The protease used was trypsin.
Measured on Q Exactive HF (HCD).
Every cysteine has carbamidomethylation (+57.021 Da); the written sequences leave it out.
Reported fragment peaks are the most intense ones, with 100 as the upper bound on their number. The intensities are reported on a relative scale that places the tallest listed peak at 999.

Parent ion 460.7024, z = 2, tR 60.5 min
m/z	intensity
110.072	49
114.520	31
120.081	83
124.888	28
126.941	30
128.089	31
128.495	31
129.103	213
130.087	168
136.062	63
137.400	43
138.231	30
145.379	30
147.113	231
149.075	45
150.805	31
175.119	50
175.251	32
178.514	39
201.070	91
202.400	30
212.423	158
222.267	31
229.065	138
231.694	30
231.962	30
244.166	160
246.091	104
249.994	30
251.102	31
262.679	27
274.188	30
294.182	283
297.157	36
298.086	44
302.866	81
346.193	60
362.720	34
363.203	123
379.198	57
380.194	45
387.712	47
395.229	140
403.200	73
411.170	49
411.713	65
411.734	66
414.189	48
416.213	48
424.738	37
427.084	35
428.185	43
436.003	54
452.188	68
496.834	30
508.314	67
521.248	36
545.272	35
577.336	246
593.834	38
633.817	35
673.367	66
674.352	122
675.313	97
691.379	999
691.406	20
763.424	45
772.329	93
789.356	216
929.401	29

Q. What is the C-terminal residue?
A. That is lysine (K).

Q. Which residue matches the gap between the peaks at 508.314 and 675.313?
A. That is a gap of 166.999, so it matches serine (S) with phosphorylation (residue mass 166.998).

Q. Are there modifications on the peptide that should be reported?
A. Reportable modification: yes; phosphorylation on S3.

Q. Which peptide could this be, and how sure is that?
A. MNS[Phospho]LTFK
Match confidence: almost certain
Other possibilities: n/a

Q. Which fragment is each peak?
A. y6-H3PO4 (691.379), y2 (294.182), y5-H3PO4 (577.336), y1 (147.113), y6 (789.356), y1-H2O (129.103), y1-NH3 (130.087), y3 (395.229), b2-NH3 (229.065), b2 (246.091), y5 (675.313), y6-NH3 (772.329), immonium F (120.081), p-NH3 2+ (452.188), y4 (508.314), p-H3PO4 2+ (411.713), y6-H3PO4 2+ (346.193)

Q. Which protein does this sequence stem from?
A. Dedicator of cytokinesis protein 7 (DOCK7, Q96N67), residues 1381 to 1387.

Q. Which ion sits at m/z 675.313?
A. The peak at m/z 675.313 is assigned to y5, which represents the last 5 residues (SLTFK), charge 1+.

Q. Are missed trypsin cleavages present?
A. No.

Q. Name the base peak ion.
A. The annotation at m/z 691.379 is y6-H3PO4, which stands for the last 6 residues (NSLTFK), charge 1+ after loss of phosphoric acid.